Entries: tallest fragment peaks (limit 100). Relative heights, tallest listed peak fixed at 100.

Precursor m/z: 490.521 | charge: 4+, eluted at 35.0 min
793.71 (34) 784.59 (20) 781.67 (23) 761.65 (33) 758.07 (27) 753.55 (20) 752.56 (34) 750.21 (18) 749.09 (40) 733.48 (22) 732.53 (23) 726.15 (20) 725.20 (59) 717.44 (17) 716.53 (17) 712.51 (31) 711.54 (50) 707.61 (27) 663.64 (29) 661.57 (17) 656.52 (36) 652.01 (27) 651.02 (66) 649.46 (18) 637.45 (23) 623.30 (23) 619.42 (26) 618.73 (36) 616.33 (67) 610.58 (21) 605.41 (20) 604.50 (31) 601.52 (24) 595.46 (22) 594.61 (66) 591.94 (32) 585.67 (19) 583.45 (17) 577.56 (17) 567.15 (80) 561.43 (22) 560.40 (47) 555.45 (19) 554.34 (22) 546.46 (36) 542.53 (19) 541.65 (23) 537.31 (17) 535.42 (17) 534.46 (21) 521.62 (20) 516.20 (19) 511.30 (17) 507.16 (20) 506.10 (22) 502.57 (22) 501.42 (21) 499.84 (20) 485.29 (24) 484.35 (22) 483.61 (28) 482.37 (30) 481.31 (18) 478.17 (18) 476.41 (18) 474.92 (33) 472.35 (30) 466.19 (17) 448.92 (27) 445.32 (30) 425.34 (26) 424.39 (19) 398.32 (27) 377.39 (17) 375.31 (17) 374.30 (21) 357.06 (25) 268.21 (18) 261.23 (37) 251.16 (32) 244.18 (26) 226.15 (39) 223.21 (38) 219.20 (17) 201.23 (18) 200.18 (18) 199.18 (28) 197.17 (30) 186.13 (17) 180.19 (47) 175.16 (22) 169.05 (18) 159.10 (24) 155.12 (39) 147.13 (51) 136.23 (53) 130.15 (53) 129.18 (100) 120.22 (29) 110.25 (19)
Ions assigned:
110.25 imm(H)
129.18 y1-18
147.13 y1
261.23 y2 or b2
374.30 y3
398.32 b3
445.32 y4
511.30 b4
546.46 y5
567.15 b15^3 or y15^3
591.94 y11^2
601.52 b10^2
616.33 y16^3
651.02 b11^2
656.52 y12^2
707.61 b12^2
725.20 y13^2
758.07 b13^2
781.67 y14^2
793.71 b14^2
Candidate peptides:
1. LM[Oxidation]HIHENRPGVLTALNK (prob. 98%)
Molecular formula: C85H143N27O24S; Calculated monoisotopic mass: 1958.0520 Da; Share of listed intensity explained: 29%; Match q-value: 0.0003

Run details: Digestion of the proteins employed trypsin. Mass spectrometer: Orbitrap Fusion. Fragmentation method: HCD. Expect fragment mass errors of up to 0.5 m/z.